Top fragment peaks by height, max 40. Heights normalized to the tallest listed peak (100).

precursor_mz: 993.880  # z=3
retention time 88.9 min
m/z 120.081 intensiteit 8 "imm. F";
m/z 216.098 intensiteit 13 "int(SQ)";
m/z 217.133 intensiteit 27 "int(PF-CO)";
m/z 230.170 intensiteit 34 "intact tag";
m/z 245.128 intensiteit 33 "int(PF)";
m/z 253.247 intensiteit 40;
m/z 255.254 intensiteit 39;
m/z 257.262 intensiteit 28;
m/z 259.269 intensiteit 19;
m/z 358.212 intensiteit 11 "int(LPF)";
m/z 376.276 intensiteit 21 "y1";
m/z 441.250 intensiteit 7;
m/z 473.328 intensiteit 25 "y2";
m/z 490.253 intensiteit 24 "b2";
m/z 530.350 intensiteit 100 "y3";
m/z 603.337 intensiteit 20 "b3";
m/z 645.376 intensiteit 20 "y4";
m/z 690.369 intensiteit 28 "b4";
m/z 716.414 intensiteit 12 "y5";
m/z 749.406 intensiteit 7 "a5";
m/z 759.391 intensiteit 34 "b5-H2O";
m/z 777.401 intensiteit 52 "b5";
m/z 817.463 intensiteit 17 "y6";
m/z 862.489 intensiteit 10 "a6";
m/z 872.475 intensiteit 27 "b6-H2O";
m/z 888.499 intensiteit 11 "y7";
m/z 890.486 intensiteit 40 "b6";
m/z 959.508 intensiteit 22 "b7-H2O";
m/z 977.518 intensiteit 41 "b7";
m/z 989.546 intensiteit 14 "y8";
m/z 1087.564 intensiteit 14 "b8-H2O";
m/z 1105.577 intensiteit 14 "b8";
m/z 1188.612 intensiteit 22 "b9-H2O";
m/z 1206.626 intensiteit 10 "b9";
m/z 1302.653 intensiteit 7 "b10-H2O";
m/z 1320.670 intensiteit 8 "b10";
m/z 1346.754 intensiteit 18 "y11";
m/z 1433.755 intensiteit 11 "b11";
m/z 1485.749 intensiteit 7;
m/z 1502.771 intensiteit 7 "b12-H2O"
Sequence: [+229.1629]-MELSSLSQTNISLPFITATADGPK[+229.1629]
ID confidence: 0.99
Formula: C126[13C]8H221N29[15N]2O42S
Calculated mass: 2978.6040 Da
Explained intensity: 84%
Order not fixed by the main ion series: M1-E2, S12-L13, P14-I16

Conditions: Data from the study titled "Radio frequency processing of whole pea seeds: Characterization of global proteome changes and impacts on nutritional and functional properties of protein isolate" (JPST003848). The material is from Lathyrus oleraceus subsp. oleraceus. Sample conditions: material: seed protein isolate. For digestion, trypsin was used. The mass spectrometer was Q Exactive.